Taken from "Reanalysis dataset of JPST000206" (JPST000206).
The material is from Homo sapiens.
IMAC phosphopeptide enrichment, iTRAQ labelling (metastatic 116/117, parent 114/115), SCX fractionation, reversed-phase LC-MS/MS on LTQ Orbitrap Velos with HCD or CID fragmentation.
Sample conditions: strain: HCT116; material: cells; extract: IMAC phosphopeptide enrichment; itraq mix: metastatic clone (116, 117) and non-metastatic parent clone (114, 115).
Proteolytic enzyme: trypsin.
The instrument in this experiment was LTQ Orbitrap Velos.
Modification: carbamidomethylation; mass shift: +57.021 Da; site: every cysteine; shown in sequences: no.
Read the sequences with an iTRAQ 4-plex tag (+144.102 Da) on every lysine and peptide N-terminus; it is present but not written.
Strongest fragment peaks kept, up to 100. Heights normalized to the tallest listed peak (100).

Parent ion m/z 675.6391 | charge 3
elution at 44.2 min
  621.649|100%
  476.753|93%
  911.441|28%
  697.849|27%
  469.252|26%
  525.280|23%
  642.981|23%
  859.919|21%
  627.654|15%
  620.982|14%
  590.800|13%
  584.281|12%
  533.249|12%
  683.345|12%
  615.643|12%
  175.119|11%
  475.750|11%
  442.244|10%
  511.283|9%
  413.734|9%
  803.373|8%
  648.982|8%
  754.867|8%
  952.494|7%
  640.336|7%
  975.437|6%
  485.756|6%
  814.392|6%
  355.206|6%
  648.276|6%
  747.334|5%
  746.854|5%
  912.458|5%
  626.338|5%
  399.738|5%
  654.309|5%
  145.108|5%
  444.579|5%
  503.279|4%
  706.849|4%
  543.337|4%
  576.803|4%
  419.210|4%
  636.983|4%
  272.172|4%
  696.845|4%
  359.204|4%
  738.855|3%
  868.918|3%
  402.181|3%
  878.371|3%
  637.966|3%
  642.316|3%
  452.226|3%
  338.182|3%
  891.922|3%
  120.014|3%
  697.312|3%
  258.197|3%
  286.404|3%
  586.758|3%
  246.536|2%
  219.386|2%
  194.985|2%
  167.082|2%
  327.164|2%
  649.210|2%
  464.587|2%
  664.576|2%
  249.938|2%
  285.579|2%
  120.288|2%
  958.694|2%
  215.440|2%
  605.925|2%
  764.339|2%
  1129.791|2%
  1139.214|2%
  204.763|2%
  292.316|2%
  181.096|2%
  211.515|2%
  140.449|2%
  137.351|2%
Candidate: IERPGEGS[Phospho]PMVDNPM[Oxidation]R [99%]
PTMs: phosphorylation on S8 and oxidation on M15 | Formula: C77[13C]3H134N24[15N]O30PS2 | Theoretical neutral mass: 2023.8978 Da | Precursor error: -1.2 ppm | Bond coverage: 11 of 15 | Taxon: Homo sapiens
Fragment annotation: 145.11 = whole tag, 175.12 = y1+, 258.20 = b1+, 272.17 = b3++, 355.21 = y3-CH4SO+, 402.18 = y3-NH3+, 413.73 = b6++, 419.21 = y3+, 442.24 = b7++, 469.25 = y4-CH4SO+, 476.75 = b8-H3PO4++, 525.28 = b9-H3PO4++, 533.25 = y4+, 543.34 = b3+, 584.28 = y5-CH4SO+, 590.80 = b10-H3PO4++, 640.34 = b11-H3PO4++, 642.98 = precursor-H3PO4+++, 648.28 = y5+, 654.31 = precursor-CH4SO+++, 683.35 = y6-CH4SO+, 697.85 = b12-H3PO4++, 746.85 = b12++, 747.33 = y6+, 754.87 = b13-H3PO4++, 803.37 = b14-H3PO4++, 814.39 = y7-CH4SO+, 878.37 = y7+, 911.44 = y8-CH4SO+, 912.46 = y8-CH4SO+ isotope, 952.49 = b8-H3PO4+, 975.44 = y8+